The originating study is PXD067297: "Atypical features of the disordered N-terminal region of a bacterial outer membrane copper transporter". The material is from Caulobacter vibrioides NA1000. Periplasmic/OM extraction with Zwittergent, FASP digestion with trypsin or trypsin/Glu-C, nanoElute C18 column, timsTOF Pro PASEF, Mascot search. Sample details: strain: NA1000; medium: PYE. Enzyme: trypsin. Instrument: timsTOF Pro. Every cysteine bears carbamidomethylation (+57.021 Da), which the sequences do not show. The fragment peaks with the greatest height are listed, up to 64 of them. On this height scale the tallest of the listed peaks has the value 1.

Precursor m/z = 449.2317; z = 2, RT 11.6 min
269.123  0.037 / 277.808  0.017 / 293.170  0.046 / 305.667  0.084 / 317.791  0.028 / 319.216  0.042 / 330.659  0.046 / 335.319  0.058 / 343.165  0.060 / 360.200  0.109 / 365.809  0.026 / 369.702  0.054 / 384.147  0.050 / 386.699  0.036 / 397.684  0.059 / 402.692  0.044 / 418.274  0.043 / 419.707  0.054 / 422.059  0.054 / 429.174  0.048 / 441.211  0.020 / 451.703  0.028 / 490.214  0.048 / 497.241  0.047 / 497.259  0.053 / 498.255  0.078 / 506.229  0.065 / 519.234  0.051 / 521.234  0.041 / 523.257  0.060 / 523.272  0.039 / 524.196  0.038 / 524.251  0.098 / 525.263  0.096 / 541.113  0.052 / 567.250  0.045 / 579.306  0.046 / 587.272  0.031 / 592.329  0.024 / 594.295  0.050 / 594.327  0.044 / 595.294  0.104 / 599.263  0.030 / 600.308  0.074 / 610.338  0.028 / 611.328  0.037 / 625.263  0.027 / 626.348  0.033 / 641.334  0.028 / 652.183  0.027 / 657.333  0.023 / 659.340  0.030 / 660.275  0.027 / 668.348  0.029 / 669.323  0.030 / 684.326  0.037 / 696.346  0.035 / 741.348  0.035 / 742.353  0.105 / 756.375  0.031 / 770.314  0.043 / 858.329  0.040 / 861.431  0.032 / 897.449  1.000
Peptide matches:
1. RGPPDAER (confidence 90%)
Modifications: none
Formula: C36H60N14O13
Monoisotopic mass: 896.4464 Da
Intensity explained: 34%
Bond coverage: 5 of 7
Source protein: Chromosome partition protein Smc (smc, B8GZ28)
Organism: Caulobacter vibrioides
Neutral mass: 896.449 Da
Ion assignments: 293.170 (b3-H2O), 506.229 (b5-NH3), 523.257 (b5), 587.272 (y5), 594.295 (b6), 684.326 (y6), 741.348 (y7), 897.449 (precursor)